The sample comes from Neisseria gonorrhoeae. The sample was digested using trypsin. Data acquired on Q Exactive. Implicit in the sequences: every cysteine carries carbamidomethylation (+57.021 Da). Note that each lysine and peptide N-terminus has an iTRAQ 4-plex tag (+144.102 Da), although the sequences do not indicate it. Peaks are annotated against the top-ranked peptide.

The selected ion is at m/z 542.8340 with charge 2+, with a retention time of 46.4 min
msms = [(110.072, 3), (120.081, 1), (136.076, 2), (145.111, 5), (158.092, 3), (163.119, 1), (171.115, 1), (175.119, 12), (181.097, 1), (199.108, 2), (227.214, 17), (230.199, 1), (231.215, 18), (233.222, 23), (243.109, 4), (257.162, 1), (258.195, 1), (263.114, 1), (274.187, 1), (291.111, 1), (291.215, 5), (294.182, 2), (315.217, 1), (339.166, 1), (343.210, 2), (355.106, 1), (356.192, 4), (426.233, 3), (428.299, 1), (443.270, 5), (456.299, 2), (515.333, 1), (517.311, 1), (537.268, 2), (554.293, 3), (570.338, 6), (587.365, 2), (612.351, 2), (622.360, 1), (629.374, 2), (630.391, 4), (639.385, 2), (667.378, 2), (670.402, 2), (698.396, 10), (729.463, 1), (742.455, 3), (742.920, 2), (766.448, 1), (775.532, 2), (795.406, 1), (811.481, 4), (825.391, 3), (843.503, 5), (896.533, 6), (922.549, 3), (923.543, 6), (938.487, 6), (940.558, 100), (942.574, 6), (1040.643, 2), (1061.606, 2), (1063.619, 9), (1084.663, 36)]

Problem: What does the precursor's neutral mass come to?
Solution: It comes to 1083.653 Da, via (m/z − 1.00728) × 2.

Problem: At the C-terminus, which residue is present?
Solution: Arginine (R)

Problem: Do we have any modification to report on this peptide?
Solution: None to report.

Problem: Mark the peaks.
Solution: y1 +R 175.119; y2 +V 274.187; y4 +QL 515.333; y5 +N 629.374; y6 +I 742.455; y7 +T 843.503; b2 +PT 343.210; b3 +I 456.299; b4 +N 570.338; b5 +Q 698.396; b6 +L 811.481; y1-NH3 158.092; y2-NH3 257.162; y5-NH3 612.351; a2 315.217; a3 428.299; a5 670.402; prec 1084.663

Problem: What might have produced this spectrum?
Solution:
  PTINQLVR 99%

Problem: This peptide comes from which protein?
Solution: Small ribosomal subunit protein uS12 (rpsL, Q5F5S1), residues 2 to 9.

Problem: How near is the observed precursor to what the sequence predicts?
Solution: Referenced to the computed m/z of 542.8334, the error is +1.1 ppm.

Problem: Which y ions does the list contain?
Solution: y1, y2, y4, y5, y6 and y7.

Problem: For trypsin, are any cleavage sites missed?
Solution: Zero missed sites.